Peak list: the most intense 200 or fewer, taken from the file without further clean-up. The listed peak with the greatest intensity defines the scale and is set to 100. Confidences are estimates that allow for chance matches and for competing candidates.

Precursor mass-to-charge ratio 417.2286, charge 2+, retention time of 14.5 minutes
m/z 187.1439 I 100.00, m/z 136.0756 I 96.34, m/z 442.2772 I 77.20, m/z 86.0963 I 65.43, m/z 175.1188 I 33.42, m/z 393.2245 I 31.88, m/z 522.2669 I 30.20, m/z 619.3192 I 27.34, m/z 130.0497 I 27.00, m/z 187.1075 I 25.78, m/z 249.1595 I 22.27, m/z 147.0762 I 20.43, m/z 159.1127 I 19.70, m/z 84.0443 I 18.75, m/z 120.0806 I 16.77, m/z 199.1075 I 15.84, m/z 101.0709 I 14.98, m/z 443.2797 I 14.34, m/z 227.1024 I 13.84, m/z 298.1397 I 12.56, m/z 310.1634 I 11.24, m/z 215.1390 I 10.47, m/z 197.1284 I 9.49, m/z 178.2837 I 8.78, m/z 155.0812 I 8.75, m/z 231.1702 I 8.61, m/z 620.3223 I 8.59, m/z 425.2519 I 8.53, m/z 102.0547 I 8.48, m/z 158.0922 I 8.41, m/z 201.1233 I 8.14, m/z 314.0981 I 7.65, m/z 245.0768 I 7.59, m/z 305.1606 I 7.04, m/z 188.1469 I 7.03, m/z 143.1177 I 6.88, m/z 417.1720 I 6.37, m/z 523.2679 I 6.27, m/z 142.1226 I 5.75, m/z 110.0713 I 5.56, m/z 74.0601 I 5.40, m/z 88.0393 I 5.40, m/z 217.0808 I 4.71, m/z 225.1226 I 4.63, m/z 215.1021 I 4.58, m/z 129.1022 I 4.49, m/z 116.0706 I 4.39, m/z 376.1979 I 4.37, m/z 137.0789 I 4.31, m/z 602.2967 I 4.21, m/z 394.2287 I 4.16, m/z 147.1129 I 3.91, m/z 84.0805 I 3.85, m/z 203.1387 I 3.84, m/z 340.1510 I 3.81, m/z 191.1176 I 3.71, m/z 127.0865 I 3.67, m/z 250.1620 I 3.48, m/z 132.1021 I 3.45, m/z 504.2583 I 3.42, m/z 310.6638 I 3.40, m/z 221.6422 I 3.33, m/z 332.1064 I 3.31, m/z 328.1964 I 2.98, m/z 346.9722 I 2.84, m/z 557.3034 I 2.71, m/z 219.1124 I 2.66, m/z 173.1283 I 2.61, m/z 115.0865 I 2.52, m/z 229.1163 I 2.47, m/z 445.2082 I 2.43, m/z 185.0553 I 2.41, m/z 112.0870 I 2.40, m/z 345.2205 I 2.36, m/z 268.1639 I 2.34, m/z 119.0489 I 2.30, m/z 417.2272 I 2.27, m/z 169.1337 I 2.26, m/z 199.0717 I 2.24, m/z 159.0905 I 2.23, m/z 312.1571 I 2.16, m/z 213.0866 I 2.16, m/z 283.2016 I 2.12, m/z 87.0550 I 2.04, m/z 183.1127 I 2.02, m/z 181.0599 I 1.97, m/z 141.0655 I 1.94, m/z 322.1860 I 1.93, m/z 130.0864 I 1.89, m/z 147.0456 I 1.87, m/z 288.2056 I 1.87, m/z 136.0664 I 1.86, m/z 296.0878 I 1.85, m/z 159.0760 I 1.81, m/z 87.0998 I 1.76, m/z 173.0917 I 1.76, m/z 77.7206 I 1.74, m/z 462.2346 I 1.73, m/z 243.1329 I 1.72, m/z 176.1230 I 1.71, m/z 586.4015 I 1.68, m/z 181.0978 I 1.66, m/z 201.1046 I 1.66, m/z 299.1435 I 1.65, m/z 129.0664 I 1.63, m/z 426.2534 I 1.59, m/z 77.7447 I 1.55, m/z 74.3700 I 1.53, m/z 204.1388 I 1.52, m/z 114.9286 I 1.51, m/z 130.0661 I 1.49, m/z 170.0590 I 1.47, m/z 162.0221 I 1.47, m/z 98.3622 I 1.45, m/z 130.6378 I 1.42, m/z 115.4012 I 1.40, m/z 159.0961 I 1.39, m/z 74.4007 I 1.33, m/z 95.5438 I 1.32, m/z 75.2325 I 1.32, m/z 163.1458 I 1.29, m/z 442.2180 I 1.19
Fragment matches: {"74.0601": "a1", "84.0443": "Imm-E-H2O", "86.0963": "Imm-L/I", "87.0998": "Imm-L/I M+1", "102.0547": "Imm-E", "112.0870": "Imm-R-NH3", "120.0806": "Imm-F", "158.0922": "y1-NH3", "159.0961": "y1-NH3 M+1", "175.1188": "y1", "176.1230": "y1 M+1", "187.1439": "a2", "188.1469": "a2 M+1", "197.1284": "b2-H2O", "215.1390": "b2", "298.1397": "internal PEA", "299.1435": "internal PEA M+1", "305.1606": "y2-NH3", "310.1634": "y5^2", "310.6638": "y5^2 M+1", "322.1860": "y2", "376.1979": "y3-NH3", "393.2245": "y3", "394.2287": "y3 M+1", "417.2272": "precursor^2", "445.2082": "internal PEAF", "504.2583": "y4-H2O", "522.2669": "y4", "523.2679": "y4 M+1", "602.2967": "y5-NH3", "619.3192": "y5", "620.3223": "y5 M+1"}
Assignment: TIPEAFR, almost certain
PTMs: none | Calculated monoisotopic mass: 832.4443 Da | Precursor error: -2.0 ppm | Explained intensity: 43% | Cleavages seen: 5 of 6 | Species: Homo sapiens | Observed mass: 832.443 Da | Specificity: one end was not made by the enzyme

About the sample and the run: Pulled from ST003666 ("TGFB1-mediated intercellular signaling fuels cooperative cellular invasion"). The analysed material came from Homo sapiens. Conditions of this sample: material: conditioned medium; strain: leader subpopulation. The proteins were cleaved with trypsin. The peptide ions were fragmented by HCD; the mass spectrometer was Thermo Orbitrap Fusion Lumos Tribrid.